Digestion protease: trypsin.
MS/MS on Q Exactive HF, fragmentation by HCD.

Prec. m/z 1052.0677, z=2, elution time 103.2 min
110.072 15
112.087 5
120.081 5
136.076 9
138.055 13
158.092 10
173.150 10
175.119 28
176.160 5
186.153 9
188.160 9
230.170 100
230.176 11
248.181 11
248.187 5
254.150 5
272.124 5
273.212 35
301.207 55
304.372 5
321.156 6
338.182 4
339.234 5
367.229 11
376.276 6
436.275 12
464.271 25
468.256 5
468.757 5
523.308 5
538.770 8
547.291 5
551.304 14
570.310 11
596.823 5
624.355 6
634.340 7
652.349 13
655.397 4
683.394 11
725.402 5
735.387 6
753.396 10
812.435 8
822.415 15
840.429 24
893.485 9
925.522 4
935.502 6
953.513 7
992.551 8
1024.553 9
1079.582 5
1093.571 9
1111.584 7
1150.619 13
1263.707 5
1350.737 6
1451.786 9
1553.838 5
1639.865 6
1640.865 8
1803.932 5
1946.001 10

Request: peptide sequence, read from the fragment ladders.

In neutral form, the 2+ precursor at m/z 1052.0677 has a mass of 2102.121 Da.

In the y series, reading runs from the C-terminus and begins at water plus a proton (19.018):
y1 175.119: +156.101 = R
y2 338.182: +163.063 = Y
y ion 893.485: +555.303 = an open gap
y ion 992.551: +99.066 = V
y ion 1079.582: +87.031 = S
y ion 1150.619: +71.037 = A
y ion 1263.707: +113.088 = L/I
y ion 1350.737: +87.030 = S
y ion 1639.865: +289.128 = an open gap
Taking the last y ion from MH+ leaves 463.26 = possibly A + Y, or F + S, or H + P, after taking off the terminal +229.16

b ladder, read from the N-terminal end, beginning with a proton (1.007):
b1 301.207: +300.200 = A with the terminal +229.16
b2 464.271: +163.064 = Y
b3 551.304: +87.033 = S
b4 652.349: +101.045 = T
b5 753.396: +101.047 = T
b6 840.429: +87.033 = S
b7 953.513: +113.084 = L/I
b8 1024.553: +71.040 = A
b9 1111.584: +87.031 = S
b ion 1451.786: +340.202 = an open gap

Across the two ladders, b 1451.786 to the complement of y 893.485: 241.14 = possibly L/I + Q
Across the two ladders, b 1451.786 to the complement of y 338.182: 314.17 = an open gap

The steps fix [+229.1629]-AYSTTSLASV{241.14}{314.17}YR, where a mass stands for residues that they leave open. Mass does not tell L from I, so L stands for either.

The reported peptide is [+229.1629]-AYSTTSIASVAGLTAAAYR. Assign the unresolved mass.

Gap 241.14 -> AGL (241.143)
Gap 314.17 -> TAAA (314.159)
Total: 2102.121 Da calculated, 2102.121 Da from the precursor.

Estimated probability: 0.99
Annotated peaks: imm. R-NH3 = 112.087; imm. Y = 136.076; y1-NH3 = 158.092; y1 = 175.119; tag ion = 230.170; a1 = 273.212; b1 = 301.207; y2-NH3 = 321.156; y2 = 338.182; a2 = 436.275; b2 = 464.271; a3 = 523.308; b3 = 551.304; a4 = 624.355; b4-H2O = 634.340; b4 = 652.349; a5 = 725.402; b5-H2O = 735.387; b5 = 753.396; a6 = 812.435; b6-H2O = 822.415; b6 = 840.429; y9 = 893.485; a7 = 925.522; b7-H2O = 935.502; b7 = 953.513; y10 = 992.551; b8 = 1024.553; y11 = 1079.582; b9-H2O = 1093.571; b9 = 1111.584; y12 = 1150.619; y13 = 1263.707; y14 = 1350.737; b13 = 1451.786; y17 = 1639.865; y17 isotope = 1640.865